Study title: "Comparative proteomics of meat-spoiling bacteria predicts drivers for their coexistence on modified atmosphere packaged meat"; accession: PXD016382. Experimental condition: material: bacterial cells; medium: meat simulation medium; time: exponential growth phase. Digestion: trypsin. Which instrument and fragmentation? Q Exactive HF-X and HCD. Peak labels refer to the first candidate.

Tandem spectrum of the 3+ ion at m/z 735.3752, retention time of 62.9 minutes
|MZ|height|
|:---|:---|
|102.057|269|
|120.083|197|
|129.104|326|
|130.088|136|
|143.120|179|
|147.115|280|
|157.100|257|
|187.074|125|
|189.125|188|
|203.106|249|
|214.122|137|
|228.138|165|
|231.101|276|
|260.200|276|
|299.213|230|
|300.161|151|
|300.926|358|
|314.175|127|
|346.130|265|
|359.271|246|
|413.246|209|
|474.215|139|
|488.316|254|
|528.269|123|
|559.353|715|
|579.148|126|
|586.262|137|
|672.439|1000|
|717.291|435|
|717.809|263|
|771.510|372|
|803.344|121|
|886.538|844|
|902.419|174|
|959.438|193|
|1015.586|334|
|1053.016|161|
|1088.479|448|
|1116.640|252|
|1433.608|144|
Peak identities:
102.057: immonium E
120.083: immonium F
129.104: a2
130.088: y1-NH3
147.115: y1
157.100: b2
187.074: GE internal
203.106: ET-CO internal
214.122: b3
228.138: GGI internal
231.101: ET internal
260.200: y2
300.161: AEV internal
314.175: LAE internal
346.130: TED internal
359.271: y3
413.246: VLAE internal
488.316: y4
559.353: y5
586.262: b11-H2O²⁺
672.439: y6
771.510: y7
886.538: y8
902.419: b8
959.438: b9
1015.586: y9
1053.016: y19²⁺
1088.479: b10
1116.640: y10
1433.608: b13
Top candidate: VGGIMHC(cam)FGETEDVLAEVLK
Estimated probability: 99%
Modified residues: carbamidomethylation on C7
Calculated mass: 2203.0653 Da
Explained intensity: 80%
Bonds covered: 15 of 19
Order taken from the database: I4-F8